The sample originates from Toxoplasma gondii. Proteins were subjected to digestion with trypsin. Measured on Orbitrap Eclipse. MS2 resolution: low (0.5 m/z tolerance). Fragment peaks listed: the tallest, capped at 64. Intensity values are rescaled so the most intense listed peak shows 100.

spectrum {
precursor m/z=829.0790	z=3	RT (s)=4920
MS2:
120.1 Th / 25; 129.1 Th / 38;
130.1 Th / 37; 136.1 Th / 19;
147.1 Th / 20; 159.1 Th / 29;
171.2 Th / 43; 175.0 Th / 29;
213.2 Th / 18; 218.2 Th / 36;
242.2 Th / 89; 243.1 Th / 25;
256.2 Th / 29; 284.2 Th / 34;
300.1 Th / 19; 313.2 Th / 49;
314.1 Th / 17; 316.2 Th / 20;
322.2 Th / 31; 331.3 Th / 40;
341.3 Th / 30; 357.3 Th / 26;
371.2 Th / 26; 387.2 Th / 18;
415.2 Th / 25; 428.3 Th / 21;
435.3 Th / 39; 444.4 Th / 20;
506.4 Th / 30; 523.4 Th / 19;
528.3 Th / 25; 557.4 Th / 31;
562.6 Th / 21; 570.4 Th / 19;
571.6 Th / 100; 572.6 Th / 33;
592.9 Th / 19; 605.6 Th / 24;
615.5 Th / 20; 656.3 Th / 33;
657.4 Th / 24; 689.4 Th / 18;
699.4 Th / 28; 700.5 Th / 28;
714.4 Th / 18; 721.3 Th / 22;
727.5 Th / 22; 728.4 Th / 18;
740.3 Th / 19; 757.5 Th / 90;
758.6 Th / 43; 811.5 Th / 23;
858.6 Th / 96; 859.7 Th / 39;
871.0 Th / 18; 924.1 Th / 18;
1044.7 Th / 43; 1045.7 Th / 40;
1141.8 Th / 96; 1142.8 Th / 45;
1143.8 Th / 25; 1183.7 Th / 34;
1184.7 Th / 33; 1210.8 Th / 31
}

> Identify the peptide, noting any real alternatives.
VAAVWEAC[Carbamidomethyl]TGPDSPWTGQQIIAK
How sure: high
Other candidates: none in contention

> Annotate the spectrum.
{"147.1": "y_1", "159.1": "imm(W)", "171.2": "b_2", "218.2": "y_2", "242.2": "b_3", "331.3": "y_3", "341.3": "b_4", "444.4": "y_4", "571.6": "y_10++ or b_11++", "656.3": "b_6", "699.4": "a_7", "721.3": "y_13++ or b_14++", "727.5": "b_7", "757.5": "y_7", "758.6": "y_7 iso1", "858.6": "y_8", "859.7": "y_8 iso1", "1044.7": "y_9", "1141.8": "y_10", "1142.8": "y_10 iso1"}

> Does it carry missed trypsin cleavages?
No site was missed.

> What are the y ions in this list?
y1, y2, y3, y4, y7, y8, y9 and y10.